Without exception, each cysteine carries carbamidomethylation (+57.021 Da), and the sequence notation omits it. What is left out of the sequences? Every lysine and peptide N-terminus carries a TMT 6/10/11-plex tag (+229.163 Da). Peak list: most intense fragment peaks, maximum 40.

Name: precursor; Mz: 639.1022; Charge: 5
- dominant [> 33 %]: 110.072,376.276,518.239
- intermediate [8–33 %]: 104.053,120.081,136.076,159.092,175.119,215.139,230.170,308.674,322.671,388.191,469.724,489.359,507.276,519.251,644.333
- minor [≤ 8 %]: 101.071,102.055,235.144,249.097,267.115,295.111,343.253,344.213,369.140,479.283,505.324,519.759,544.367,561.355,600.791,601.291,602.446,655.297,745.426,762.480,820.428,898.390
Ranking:
#1 NYHMYVYPVHWQFGELDQHPMDR (very strong)
Formula: C144[13C]4H204N37[15N]O38S2 | Calculated mass: 3190.4745 Da | Error: +0.0 ppm | Protein match: SPARC (SPARCL1, A0A8P0PH25) | Residues: 602-624 | Stretches of unproven order: V6-Y7, P8-L16, D17-Q18, P20-D22
Ions assigned: 101.071 -> imm(Q); 102.055 -> imm(E); 104.053 -> imm(M); 110.072 -> imm(H); 120.081 -> imm(F); 136.076 -> imm(Y); 159.092 -> imm(W); 175.119 -> y1; 230.170 -> tag ion; 267.115 -> int(MY-CO); 295.111 -> int(MY); 322.671 -> b3++; 344.213 -> b1; 388.191 -> b4++; 469.724 -> b5++; 479.283 -> a2; 507.276 -> b2; 518.239 -> y4; 600.791 -> b7++; 601.291 -> b7++ isotope; 644.333 -> b3; 655.297 -> y5; 898.390 -> y7

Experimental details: The sample under study is from Canis lupus familiaris. Cerebrospinal fluid proteomes of healthy dogs, dogs with idiopathic epilepsy with or without antiepileptic medication, and dogs with seizures due to structural brain abnormalities were compared. Individual samples were TMT-labelled and multiplexed with a pooled internal standard. Conditions of this sample: material: cerebrospinal fluid. The protease used was trypsin. The instrument in this experiment was Q Exactive Plus.